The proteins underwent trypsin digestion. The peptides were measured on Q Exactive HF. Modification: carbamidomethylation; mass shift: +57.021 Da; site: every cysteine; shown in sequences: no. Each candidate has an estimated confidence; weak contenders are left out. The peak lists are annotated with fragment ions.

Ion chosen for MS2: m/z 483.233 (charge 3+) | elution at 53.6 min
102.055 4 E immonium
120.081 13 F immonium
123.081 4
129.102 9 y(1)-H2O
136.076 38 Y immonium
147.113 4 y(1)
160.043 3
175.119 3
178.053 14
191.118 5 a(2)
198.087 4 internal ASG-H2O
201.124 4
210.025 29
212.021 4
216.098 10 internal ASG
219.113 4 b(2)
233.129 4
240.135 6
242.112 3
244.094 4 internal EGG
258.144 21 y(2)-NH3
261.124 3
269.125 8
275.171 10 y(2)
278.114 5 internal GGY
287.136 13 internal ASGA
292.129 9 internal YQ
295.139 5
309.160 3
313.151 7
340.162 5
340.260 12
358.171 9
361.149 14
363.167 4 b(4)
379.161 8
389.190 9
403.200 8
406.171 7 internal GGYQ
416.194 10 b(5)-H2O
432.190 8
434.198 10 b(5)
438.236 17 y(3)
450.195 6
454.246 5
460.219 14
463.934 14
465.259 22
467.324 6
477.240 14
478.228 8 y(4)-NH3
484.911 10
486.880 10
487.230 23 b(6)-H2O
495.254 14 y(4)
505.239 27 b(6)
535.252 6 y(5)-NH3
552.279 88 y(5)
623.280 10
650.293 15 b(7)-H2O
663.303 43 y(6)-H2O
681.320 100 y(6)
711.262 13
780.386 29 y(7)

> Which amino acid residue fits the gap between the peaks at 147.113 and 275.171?
The interval measures 128.058 and matches glutamine (Q), residue mass 128.059.

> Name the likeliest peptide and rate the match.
{"FASGAAYVEGGYQK": 0.99}

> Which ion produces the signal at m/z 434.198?
Ion b(5) is the peak at m/z 434.198: the first 5 residues (FASGA), charge 1+.